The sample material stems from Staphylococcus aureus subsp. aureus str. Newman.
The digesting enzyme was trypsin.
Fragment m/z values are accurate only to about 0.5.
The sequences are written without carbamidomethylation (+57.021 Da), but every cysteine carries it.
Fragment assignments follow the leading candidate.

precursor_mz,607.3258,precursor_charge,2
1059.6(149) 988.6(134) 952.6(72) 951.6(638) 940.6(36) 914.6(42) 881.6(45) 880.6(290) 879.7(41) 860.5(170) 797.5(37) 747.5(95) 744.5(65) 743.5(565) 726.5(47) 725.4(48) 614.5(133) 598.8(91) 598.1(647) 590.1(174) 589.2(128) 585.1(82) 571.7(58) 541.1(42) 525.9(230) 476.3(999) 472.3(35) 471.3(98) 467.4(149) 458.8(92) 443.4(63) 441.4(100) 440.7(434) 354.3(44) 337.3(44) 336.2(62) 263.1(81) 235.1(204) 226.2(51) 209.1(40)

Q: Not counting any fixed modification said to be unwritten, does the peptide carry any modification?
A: Yes. Modification(s): a heavy SILAC label on K10.

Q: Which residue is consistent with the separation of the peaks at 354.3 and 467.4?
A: The observed gap, 113.1, agrees with the residue mass of leucine or isoleucine (L/I), 113.1.

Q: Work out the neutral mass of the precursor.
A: 1212.637 Da, obtained as 2 × (m/z − 1.00728).

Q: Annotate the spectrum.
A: y2 +AK(+8) at 226.2, y3 +Q at 354.3, y4 +I at 467.4, y5 +F at 614.5, y6 +E at 743.5, y7 +H at 880.6, y7²⁺ at 440.7, y8 +A at 951.6, y8²⁺ at 476.3, y9²⁺ +V at 525.9, b2 +YV at 263.1, b4 +AH at 471.3, b6 +EF at 747.5, b7 +I at 860.5, b8 +Q at 988.6, b9 +A at 1059.6, y2-NH3 at 209.1, y3-H2O at 336.2, y6-H2O at 725.4, a2 at 235.1, a4 at 443.4, precursor-H2O²⁺ at 598.1, b4 iso1 at 472.3, y6 iso1 at 744.5, y7 iso1 at 881.6, y8 iso1 at 952.6

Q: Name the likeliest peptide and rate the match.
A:
1. YVAHEFIQAK(+8) (high)

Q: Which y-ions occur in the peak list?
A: y2, y3, y4, y5, y6, y7, y8 and y9.

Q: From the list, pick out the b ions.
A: b2, b4, b6, b7, b8 and b9.